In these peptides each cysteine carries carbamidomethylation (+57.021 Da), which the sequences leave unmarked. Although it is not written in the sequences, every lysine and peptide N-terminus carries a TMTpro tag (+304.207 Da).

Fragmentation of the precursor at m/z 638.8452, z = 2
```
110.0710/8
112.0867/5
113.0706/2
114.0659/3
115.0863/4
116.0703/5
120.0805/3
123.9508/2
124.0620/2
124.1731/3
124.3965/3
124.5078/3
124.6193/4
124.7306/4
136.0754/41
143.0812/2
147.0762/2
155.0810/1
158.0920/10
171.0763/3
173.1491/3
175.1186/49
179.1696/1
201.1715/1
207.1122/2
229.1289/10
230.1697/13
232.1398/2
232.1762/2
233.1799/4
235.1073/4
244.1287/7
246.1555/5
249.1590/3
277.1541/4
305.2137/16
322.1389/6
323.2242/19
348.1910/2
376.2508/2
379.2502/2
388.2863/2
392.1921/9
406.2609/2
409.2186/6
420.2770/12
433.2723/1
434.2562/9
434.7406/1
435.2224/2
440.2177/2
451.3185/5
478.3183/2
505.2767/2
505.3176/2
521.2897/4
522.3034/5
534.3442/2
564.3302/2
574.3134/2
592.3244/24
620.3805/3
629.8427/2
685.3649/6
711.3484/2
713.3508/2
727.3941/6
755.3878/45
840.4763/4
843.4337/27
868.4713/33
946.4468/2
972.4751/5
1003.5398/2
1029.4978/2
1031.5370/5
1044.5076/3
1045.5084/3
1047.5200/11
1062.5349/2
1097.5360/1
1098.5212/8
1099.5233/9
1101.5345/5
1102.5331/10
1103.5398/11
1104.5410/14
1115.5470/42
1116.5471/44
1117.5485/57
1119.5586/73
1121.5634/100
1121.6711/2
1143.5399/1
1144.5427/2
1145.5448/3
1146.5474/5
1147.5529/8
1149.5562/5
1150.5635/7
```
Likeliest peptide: ESAYLYAR (confidence 0.99)
Modifications: only the fixed ones; Error: -2.0 ppm; Share of listed intensity explained: 37%; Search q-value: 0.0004; From protein: Mimecan (OGN, P20774); Protein positions: 120-127; Measured neutral mass: 1275.676 Da
What each peak is: 175.1186 (y1 +R); 246.1555 (y2 +A); 409.2186 (y3 +Y); 522.3034 (y4 +L); 685.3649 (y5 +Y); 843.4337 (y7 +SA); 434.2562 (b1 +E); 521.2897 (b2 +S); 592.3244 (b3 +A); 755.3878 (b4 +Y); 868.4713 (b5 +L); 1031.5370 (b6 +Y); 158.0920 (y1-NH3); 229.1289 (y2-NH3); 392.1921 (y3-NH3); 505.2767 (y4-NH3); 574.3134 (b3-H2O); 406.2609 (a1); 564.3302 (a3); 727.3941 (a4); 840.4763 (a5); 1003.5398 (a6); 629.8427 (precursor-H2O++); 322.1389 (SAY internal); 348.1910 (AYL internal); 435.2224 (SAYL internal); 440.2177 (YLY internal); 112.0867 (immonium R-NH3); 136.0754 (immonium Y); 305.2137 (cleaved tag)

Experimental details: The material is from Homo sapiens. The proteins had been digested by trypsin. Setup: Orbitrap Exploris 480, HCD.